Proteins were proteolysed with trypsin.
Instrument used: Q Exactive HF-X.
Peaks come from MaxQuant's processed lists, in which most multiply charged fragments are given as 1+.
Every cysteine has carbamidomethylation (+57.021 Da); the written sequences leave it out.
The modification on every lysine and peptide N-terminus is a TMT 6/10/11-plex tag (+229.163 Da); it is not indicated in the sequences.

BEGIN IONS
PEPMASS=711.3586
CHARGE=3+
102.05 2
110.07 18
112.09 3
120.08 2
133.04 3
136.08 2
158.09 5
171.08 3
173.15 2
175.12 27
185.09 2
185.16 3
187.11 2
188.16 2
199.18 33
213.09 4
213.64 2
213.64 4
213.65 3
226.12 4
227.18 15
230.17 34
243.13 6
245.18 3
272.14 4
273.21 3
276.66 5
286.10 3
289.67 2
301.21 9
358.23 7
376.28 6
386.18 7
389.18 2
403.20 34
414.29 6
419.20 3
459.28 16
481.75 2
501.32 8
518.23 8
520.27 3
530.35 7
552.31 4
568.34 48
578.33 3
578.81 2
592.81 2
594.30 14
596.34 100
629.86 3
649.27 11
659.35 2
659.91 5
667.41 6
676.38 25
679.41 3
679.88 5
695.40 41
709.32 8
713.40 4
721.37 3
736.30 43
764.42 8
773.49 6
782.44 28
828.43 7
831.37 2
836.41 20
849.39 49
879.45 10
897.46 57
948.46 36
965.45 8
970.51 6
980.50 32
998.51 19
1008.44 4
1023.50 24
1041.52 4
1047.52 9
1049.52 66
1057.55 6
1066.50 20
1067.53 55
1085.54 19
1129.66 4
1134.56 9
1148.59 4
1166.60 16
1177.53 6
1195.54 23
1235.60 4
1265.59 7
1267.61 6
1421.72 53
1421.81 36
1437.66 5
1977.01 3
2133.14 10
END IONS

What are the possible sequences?
QTHVSDTSVVLSMDNNR [almost certain, 99%]

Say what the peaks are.
110.07 (immonium H), 112.09 (immonium R-NH3), 158.09 (y1-NH3), 175.12 (y1), 187.11 (int VS), 230.17 (intact tag), 272.14 (y2-NH3), 289.67 (b3-H2O^2), 358.23 (b1), 386.18 (y3-NH3), 403.20 (y3), 459.28 (b2), 518.23 (y4), 568.34 (a3), 578.33 (b3-H2O), 592.81 (b9^2), 596.34 (b3), 649.27 (y5), 667.41 (a4), 695.40 (b4), 736.30 (y6), 764.42 (b5-H2O), 782.44 (b5), 831.37 (y7-H2O), 849.39 (y7), 879.45 (b6-H2O), 897.46 (b6), 948.46 (y8), 970.51 (a7), 980.50 (b7-H2O), 998.51 (b7), 1047.52 (y9), 1057.55 (a8), 1067.53 (b8-H2O), 1085.54 (b8), 1134.56 (y10), 1166.60 (b9-H2O), 1235.60 (y11), 1437.66 (y13)